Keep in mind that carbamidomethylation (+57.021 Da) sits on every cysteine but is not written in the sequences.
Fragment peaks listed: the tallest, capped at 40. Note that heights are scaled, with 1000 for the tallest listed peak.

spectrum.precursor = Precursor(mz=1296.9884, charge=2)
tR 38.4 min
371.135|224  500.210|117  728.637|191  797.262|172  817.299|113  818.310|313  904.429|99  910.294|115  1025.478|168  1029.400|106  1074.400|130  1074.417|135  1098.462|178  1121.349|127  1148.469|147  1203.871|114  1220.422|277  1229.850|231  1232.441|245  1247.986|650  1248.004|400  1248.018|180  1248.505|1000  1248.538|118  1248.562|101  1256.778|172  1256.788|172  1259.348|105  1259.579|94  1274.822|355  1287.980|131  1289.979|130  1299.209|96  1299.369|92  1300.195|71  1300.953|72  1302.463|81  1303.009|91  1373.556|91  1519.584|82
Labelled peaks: {"precursor-H3PO4 2+ iso1": 1248.505, "precursor-H3PO4 2+": 1248.004, "y9": 1220.422, "y3": 371.135, "precursor-H2O 2+": 1287.980, "b9": 1074.400, "y7": 910.294, "b7": 817.299, "b12": 1373.556, "y12": 1519.584}
Best candidate: AEGEWEDQEALDYFS[Phospho]DKES[Phospho]GK
Estimated confidence: 55%
Runners-up: AEGEWEDQEALDY[Phospho]FSDKES[Phospho]GK (confidence 20%); AEGEWEDQEALDY[Phospho]FS[Phospho]DKESGK (confidence 15%)
Source protein: Bcl-2-associated transcription factor 1 (BCLAF1, Q9NYF8)
Observed mass: 2591.962 Da

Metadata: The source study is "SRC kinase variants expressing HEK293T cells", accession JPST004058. Sample species: Homo sapiens. Recorded for this sample: strain: HEK293T; material: cell lysate; extract: TiO2 phosphopeptide enrichment. For digestion, trypsin was used.